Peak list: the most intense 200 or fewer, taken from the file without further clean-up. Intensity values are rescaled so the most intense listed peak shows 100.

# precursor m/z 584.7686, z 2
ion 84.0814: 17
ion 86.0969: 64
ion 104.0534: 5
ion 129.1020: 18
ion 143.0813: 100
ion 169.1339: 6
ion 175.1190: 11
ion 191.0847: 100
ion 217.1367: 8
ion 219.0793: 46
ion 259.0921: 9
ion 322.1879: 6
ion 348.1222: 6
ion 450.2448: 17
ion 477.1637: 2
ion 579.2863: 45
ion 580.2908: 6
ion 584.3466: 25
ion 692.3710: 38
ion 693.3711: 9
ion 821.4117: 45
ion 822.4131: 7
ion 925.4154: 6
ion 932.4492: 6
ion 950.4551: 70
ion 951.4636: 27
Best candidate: SMEEIEQFR
Confidence in the match: 99%
Formula: C49H77N13O18S
Calculated monoisotopic mass: 1167.5230 Da
Bond coverage: 7 of 8
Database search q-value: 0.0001
Species: Pseudomonas putida
Stretches of unproven order: S1-M2
Labelled peaks: a2 = 191.0847, y7 = 950.4551, imm(L/I) = 86.0969, b2 = 219.0793, y4 = 579.2863, y6 = 821.4117, y5 = 692.3710, y7 M+1 = 951.4636, y3 = 450.2448, y1 = 175.1190, internal-EE = 259.0921, y5 M+1 = 693.3711, y6 M+1 = 822.4131, y2 = 322.1879, b3 = 348.1222, y4 M+1 = 580.2908, y7-H2O = 932.4492, imm(M) = 104.0534, b4 = 477.1637

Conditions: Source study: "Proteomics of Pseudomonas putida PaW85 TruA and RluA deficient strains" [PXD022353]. Species: Pseudomonas putida KT2440. The sample: strain: PaW85 (KT2440 isogenic); material: whole cells; genotype: truA deletion; medium: M9 glucose + casamino acids; time: mid-log phase. Cleavage enzyme: trypsin. MS instrument: LTQ Orbitrap XL.